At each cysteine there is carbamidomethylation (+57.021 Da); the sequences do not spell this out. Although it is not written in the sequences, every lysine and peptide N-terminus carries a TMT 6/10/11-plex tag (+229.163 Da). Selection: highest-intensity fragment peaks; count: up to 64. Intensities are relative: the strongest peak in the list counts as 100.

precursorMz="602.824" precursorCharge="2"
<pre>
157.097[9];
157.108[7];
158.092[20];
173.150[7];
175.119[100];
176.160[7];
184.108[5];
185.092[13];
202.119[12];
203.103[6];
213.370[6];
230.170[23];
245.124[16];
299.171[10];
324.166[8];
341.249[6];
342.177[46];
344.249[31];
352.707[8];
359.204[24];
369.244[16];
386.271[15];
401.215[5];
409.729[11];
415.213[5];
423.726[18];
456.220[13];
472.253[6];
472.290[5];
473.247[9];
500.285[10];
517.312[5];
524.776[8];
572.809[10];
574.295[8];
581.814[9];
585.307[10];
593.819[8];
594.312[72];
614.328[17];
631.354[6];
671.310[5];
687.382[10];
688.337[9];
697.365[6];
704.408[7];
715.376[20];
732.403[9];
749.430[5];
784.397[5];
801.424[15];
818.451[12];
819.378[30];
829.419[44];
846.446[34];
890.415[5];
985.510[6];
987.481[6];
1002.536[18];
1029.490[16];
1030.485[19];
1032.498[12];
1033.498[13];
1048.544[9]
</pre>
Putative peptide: RMNTNPSR (confident)
Molecular formula: C45[13C]4H86N17[15N]O15S
Bond coverage: 7 of 7
Neutral mass: 1203.633 Da
Assignments: [(175.119, "y1+"), (359.204, "y3+"), (473.247, "y4+"), (574.295, "y5+"), (688.337, "y6+"), (819.378, "y7+"), (386.271, "b1+"), (517.312, "b2+"), (631.354, "b3+"), (732.403, "b4+"), (846.446, "b5+"), (423.726, "b5++"), (472.253, "b6++"), (157.108, "y1-H2O+"), (158.092, "y1-NH3+"), (245.124, "y2-NH3+"), (342.177, "y3-NH3+"), (456.220, "y4-NH3+"), (671.310, "y6-NH3+"), (500.285, "b2-NH3+"), (614.328, "b3-NH3+"), (715.376, "b4-NH3+"), (829.419, "b5-NH3+"), (415.213, "b5-NH3++"), (704.408, "a4+"), (818.451, "a5+"), (593.819, "p-H2O++"), (594.312, "p-NH3++"), (157.097, "PS-CO internal"), (185.092, "PS internal"), (230.170, "cleaved tag")]

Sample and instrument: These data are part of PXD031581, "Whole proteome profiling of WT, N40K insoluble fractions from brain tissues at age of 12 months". Organism(s): Mus musculus. Experimental condition: run type: fraction series; material: hippocampus; time: 12 months of age; extract: RIPA-insoluble fraction (8 M urea, 2% SDS); tmt mix: wild type and N40K transgenic; fraction: 34. Digested with trypsin. Instrument: Q Exactive HF (fragmentation by HCD).